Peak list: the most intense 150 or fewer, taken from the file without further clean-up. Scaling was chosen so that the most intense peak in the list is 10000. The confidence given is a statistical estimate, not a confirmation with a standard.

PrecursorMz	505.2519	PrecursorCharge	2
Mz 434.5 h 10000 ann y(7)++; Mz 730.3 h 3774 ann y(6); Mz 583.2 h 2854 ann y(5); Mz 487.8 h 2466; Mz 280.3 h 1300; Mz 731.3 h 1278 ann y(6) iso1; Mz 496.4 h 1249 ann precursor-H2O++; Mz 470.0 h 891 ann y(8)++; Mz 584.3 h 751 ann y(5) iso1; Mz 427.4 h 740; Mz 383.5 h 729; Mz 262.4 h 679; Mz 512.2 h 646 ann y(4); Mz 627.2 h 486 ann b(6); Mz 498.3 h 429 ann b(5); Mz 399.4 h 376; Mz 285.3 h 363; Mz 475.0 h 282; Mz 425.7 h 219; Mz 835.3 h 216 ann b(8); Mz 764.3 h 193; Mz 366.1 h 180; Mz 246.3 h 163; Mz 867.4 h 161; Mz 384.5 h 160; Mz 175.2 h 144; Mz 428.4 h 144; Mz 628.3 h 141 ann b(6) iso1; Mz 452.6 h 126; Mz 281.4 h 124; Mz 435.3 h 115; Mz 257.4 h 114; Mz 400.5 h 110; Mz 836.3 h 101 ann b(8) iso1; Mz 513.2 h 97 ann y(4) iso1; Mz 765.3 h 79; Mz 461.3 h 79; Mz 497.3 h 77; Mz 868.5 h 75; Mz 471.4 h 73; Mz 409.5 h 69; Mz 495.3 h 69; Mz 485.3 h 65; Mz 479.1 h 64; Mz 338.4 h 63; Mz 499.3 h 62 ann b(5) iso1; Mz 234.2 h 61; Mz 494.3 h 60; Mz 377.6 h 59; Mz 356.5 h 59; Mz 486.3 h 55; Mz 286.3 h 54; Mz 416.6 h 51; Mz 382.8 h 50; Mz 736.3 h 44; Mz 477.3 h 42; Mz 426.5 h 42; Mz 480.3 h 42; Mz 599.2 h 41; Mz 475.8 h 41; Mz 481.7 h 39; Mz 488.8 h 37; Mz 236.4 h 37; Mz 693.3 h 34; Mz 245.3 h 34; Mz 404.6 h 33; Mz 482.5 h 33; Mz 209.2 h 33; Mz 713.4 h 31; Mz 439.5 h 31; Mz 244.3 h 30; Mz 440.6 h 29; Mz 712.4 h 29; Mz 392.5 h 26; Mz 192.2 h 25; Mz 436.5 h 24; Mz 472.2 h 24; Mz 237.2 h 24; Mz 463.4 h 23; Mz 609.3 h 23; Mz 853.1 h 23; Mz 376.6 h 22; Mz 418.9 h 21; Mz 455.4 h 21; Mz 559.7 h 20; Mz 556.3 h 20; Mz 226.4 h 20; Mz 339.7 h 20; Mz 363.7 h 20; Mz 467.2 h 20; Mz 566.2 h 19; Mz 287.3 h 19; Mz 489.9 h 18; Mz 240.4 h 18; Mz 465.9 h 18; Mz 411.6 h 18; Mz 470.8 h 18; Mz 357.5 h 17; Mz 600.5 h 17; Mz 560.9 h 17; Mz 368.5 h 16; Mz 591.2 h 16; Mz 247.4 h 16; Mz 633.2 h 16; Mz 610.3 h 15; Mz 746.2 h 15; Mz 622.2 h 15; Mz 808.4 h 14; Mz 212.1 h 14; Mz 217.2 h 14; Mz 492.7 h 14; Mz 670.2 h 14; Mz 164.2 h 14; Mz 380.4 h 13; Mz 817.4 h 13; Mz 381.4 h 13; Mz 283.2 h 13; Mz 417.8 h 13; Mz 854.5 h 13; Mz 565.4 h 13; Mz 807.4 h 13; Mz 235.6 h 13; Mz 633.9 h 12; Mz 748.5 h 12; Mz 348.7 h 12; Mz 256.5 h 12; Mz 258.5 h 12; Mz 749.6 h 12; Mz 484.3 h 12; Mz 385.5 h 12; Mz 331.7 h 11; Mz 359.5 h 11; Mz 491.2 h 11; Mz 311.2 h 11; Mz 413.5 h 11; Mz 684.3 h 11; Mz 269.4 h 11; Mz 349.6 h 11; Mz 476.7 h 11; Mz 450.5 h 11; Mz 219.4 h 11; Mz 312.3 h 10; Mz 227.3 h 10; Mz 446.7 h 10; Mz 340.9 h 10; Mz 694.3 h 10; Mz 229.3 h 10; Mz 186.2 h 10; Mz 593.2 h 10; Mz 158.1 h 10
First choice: AAHFAEHAR
Reliability: 99%
Other candidates: -
Modified residues: none; Elemental formula: C44H64N16O12; Calculated monoisotopic mass: 1008.4890 Da; Precursor mass error: +0.3 ppm; Share of listed intensity explained: 66%; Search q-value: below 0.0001; Observed mass: 1008.489 Da

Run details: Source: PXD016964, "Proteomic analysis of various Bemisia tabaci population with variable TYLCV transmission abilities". Material from Bemisia tabaci was analysed. Sample details: material: whole adult insects; medium: cotton seedlings. Cleavage enzyme: trypsin. Instrument = LTQ Orbitrap Velos. Fragment m/z values are accurate only to about 0.5.